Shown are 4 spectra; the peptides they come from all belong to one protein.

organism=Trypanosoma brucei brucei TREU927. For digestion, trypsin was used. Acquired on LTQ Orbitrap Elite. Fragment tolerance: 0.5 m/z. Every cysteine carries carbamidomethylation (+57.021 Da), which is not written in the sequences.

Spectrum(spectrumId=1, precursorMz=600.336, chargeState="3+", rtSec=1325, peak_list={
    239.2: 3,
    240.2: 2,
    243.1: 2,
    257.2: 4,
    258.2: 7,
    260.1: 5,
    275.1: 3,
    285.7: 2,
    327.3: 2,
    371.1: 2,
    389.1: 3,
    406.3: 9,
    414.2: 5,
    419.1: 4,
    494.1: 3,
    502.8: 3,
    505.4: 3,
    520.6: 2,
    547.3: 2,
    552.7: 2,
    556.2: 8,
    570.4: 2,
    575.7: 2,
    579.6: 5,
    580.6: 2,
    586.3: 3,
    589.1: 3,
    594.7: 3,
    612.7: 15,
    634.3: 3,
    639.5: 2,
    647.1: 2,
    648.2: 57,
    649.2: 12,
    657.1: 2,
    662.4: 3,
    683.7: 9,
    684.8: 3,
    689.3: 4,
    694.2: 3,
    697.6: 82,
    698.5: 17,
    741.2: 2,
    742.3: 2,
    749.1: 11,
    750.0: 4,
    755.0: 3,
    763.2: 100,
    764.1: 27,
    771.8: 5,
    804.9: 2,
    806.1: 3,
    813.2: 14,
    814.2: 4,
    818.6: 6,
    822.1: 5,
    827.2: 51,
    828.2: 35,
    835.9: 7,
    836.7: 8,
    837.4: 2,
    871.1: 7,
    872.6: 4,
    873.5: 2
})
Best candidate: RQERPITSAALAVMQK, secure
Matched peaks: 275.1 y2; 406.3 y3; 414.2 b3; 505.4 y4; 612.7 b11²⁺; 648.2 b12²⁺; 689.3 y6; 697.6 b13²⁺; 749.1 y14-H2O²⁺; 763.2 b14²⁺; 813.2 y15-H2O²⁺; 822.1 y15²⁺; 827.2 b15²⁺

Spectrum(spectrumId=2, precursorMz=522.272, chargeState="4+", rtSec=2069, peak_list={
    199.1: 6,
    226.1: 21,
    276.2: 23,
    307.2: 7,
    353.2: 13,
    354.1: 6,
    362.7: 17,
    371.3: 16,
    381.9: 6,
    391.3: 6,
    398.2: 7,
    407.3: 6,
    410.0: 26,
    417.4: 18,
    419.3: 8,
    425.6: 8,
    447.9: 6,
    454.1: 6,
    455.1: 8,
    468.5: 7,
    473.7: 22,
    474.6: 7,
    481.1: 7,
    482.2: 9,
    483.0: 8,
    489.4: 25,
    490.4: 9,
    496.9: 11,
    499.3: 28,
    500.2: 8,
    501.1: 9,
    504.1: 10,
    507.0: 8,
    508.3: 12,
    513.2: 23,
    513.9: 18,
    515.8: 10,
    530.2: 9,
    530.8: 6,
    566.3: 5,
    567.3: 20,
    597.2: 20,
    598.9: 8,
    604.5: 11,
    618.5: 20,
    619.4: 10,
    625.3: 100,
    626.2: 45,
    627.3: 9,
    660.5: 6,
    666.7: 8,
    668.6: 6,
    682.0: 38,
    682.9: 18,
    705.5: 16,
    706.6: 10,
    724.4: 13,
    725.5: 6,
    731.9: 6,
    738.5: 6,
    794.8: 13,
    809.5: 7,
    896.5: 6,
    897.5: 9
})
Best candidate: CPIQPQLGFVHALPHDTR, secure
Matched peaks: 276.2 y2; 371.3 b3; 391.3 y3; 499.3 b4; 500.2 b4 isotope; 597.2 y10²⁺; 625.3 y5; 626.2 y5 isotope; 682.0 y12²⁺; 724.4 b6; 725.5 b6 isotope; 738.5 y6; 794.8 y14²⁺; 809.5 y7

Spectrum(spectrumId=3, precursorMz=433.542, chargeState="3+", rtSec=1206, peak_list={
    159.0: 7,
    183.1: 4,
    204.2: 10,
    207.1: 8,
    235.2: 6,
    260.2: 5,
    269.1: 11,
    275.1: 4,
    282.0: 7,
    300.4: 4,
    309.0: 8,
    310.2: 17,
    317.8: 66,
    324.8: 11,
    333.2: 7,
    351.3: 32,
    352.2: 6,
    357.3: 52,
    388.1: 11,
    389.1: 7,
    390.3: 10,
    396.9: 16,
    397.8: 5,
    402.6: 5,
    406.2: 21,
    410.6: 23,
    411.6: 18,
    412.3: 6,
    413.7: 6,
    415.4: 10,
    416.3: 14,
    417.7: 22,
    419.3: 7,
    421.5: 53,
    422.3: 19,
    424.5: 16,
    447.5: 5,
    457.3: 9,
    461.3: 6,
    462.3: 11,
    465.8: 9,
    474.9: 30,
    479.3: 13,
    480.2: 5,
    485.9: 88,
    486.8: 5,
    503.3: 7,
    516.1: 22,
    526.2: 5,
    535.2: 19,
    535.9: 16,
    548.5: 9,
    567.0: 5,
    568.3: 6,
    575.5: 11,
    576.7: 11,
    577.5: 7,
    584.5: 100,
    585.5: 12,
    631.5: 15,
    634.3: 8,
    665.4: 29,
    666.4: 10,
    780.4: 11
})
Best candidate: MHHLDWQFGK, secure
Matched peaks: 159.0 imm W; 204.2 y2; 260.2 b4²⁺; 269.1 b2; 317.8 b5²⁺; 351.3 y3; 352.2 y3 isotope; 388.1 b3-H2O; 406.2 b3; 410.6 b6²⁺; 461.3 y4-H2O; 465.8 b7-H2O²⁺; 474.9 b7²⁺; 479.3 y4; 480.2 y4 isotope; 516.1 y8²⁺; 548.5 b8²⁺; 576.7 b9²⁺; 584.5 y9²⁺; 634.3 b5; 665.4 y5; 666.4 y5 isotope; 780.4 y6

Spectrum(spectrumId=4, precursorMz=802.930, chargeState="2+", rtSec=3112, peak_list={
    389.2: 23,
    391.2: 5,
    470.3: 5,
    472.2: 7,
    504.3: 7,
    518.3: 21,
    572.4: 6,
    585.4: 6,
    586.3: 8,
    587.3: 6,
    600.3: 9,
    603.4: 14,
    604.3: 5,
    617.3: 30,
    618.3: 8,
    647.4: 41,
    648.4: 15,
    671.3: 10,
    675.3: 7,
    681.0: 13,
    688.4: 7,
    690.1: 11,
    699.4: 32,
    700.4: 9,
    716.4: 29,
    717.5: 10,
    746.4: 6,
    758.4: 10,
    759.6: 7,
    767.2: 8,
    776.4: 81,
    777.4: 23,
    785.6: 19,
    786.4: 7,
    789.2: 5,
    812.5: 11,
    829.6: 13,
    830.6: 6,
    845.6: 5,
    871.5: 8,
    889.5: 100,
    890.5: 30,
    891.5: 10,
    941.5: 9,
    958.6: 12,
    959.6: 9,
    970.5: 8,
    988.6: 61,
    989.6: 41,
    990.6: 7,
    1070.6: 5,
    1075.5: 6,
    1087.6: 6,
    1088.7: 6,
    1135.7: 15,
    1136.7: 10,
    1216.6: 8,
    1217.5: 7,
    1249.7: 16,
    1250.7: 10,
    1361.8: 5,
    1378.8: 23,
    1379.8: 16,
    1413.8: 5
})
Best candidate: IIENFVLEEETIR, secure
Matched peaks: 389.2 y3; 470.3 b4; 518.3 y4; 600.3 b5-NH3; 617.3 b5; 618.3 b5 isotope; 647.4 y5; 648.4 y5 isotope; 681.0 y11-H2O²⁺; 688.4 a6; 690.1 y11²⁺; 699.4 b6-NH3; 700.4 b6-NH3 isotope; 716.4 b6; 717.5 b6 isotope; 746.4 y12²⁺; 758.4 y6-H2O; 776.4 y6; 777.4 y6 isotope; 812.5 b7-NH3; 829.6 b7; 830.6 b7 isotope; 871.5 y7-H2O; 889.5 y7; 890.5 y7 isotope; 941.5 b8-NH3; 958.6 b8; 959.6 b8 isotope; 970.5 y8-H2O; 988.6 y8; 989.6 y8 isotope; 1070.6 b9-NH3; 1087.6 b9; 1135.7 y9; 1136.7 y9 isotope; 1216.6 b10; 1217.5 b10 isotope; 1249.7 y10; 1250.7 y10 isotope; 1361.8 y11-NH3; 1378.8 y11; 1379.8 y11 isotope; 1413.8 b12-NH3

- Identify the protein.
  Uncharacterized protein (Tb11.01.2340, Q383M2).

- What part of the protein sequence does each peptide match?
  IIENFVLEEETIR (167-179), RQERPITSAALAVMQK (228-243), CPIQPQLGFVHALPHDTR (244-261), MHHLDWQFGK (271-280).

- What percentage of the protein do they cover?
  Covered residues: 57/333 (17%).